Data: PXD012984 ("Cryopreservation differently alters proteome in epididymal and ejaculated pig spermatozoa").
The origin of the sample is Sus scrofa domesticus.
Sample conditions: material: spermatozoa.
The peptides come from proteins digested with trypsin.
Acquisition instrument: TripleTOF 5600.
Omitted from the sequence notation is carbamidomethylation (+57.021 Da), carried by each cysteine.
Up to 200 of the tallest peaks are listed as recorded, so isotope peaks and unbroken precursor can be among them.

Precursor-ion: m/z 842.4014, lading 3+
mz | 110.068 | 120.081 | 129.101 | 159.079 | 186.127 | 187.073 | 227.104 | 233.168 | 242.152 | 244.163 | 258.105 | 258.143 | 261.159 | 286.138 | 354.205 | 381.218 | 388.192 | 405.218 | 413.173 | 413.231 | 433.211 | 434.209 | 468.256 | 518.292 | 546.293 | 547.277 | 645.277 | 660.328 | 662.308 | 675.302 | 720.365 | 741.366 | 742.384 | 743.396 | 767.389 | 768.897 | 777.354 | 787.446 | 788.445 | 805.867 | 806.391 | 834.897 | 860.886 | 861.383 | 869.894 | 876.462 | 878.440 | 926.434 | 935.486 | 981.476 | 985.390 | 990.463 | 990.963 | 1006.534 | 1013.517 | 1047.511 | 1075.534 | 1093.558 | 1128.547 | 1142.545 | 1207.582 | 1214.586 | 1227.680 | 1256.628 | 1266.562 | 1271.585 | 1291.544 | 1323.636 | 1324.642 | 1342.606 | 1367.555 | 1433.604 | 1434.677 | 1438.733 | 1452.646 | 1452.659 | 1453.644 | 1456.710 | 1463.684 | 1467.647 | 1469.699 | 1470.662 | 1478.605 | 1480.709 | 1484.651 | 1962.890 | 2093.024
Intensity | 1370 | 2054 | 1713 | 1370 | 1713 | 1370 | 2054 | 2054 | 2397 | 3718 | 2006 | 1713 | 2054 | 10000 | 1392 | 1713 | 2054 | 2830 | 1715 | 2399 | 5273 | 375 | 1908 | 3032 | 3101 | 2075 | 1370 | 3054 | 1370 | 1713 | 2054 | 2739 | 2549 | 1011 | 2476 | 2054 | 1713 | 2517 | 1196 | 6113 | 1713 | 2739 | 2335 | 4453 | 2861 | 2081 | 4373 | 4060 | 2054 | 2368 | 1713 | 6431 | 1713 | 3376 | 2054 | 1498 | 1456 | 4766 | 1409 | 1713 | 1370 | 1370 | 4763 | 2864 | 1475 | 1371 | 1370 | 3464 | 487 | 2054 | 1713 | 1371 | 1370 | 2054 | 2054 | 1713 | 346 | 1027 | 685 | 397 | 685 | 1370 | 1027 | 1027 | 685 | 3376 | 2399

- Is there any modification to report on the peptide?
  No, none to report.

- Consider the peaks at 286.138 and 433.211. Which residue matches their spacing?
  Observed difference: 147.073. Matching residue: phenylalanine (F). Residue mass: 147.068.

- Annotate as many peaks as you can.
  244.163 = y_2 | 381.218 = y_3 | 468.256 = y_4 | 741.366 = y_6 | 878.440 = y_7 | 1323.636 = y_12 | 662.308 = y_12++ | 1452.659 = y_13 | 777.354 = y_14++ | 805.867 = y_15++ | 869.894 = y_16++ | 926.434 = y_17++ | 990.463 = y_18++ | 2093.024 = y_19 | 187.073 = b_2 | 286.138 = b_3 | 433.211 = b_4 | 546.293 = b_5 | 787.446 = b_7 | 129.101 = y_1-H2O | 860.886 = y_16-H2O++ | 861.383 = y_16-NH3++ | 1962.890 = y_18-NH3 | 981.476 = y_18-H2O++ | 159.079 = a_2 | 258.143 = a_3 | 242.152 = IQ internal | 261.159 = FI internal | 120.081 = Imm-F | 788.445 = b_7 13C | 990.963 = y_18++ 13C | 1324.642 = y_12 13C

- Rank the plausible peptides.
  - ADVFIQLQGTEGSSDVHCLSHPK: 90%

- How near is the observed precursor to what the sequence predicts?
  Compared with the calculated m/z (842.4078), the error amounts to -7.6 ppm.

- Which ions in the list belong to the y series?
  y2, y3, y4, y6, y7, y12, y13, y14, y15, y16, y17, y18 and y19.